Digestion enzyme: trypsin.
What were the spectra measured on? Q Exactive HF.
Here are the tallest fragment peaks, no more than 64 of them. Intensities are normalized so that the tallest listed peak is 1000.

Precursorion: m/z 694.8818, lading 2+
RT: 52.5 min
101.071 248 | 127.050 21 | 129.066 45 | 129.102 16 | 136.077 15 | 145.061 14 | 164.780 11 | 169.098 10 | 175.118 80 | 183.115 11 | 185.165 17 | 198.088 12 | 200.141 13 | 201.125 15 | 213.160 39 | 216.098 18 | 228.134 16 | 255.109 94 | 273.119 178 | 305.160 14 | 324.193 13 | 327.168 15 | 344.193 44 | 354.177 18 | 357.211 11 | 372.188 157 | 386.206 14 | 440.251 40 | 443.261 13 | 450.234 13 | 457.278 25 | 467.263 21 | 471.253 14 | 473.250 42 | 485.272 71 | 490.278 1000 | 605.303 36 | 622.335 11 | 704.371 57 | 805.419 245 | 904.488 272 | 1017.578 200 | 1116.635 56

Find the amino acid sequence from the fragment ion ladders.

Since the precursor at m/z 694.8818 has charge 2+, its neutral mass is 1387.749 Da.

y ladder from the C-terminus, baseline water + proton = 19.018:
y1 175.118: +156.100 = R
y? 490.278: +315.160 = an open gap
y? 605.303: +115.025 = D
y? 704.371: +99.068 = V
y? 805.419: +101.048 = T
y? 904.488: +99.069 = V
y? 1017.578: +113.090 = L/I
y? 1116.635: +99.057 = V
Step from the final y ion to the whole peptide (MH+): 272.12 = an open gap

With a proton (1.007) as the starting point, the b ladder from the N-terminus reads:
b2 145.061: +144.054 = a gap that may be G + S (this step gives no order)
b3 273.119: +128.058 = Q
b4 372.188: +99.069 = V
b5 485.272: +113.084 = L/I

Result: (144.054 Da)QVLVTVD(315.160 Da)R, incomplete where a mass is shown. L is written for L/I.

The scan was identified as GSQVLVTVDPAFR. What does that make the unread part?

144.054 Da is GS, whose residues add up to 144.053.
315.160 Da is PAF, whose residues add up to 315.158.
Whole peptide: calculated 1387.746 Da, measured 1387.749.

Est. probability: 99%
Marked peaks: 101.071 is immonium Q | 127.050 is b2-H2O | 145.061 is b2 | 169.098 is int(PA) | 175.118 is y1 | 185.165 is int(VL-CO) | 198.088 is int(SQ-H2O) | 200.141 is int(QV-CO) | 201.125 is int(VT) | 213.160 is int(VL) | 216.098 is int(SQ) | 228.134 is int(QV) | 255.109 is b3-H2O | 273.119 is b3 | 305.160 is y2-NH3 | 344.193 is a4 | 354.177 is b4-H2O | 372.188 is b4 | 457.278 is a5 | 467.263 is b5-H2O | 473.250 is y4-NH3 | 485.272 is b5 | 490.278 is y4 | 605.303 is y5 | 704.371 is y6 | 805.419 is y7 | 904.488 is y8 | 1017.578 is y9 | 1116.635 is y10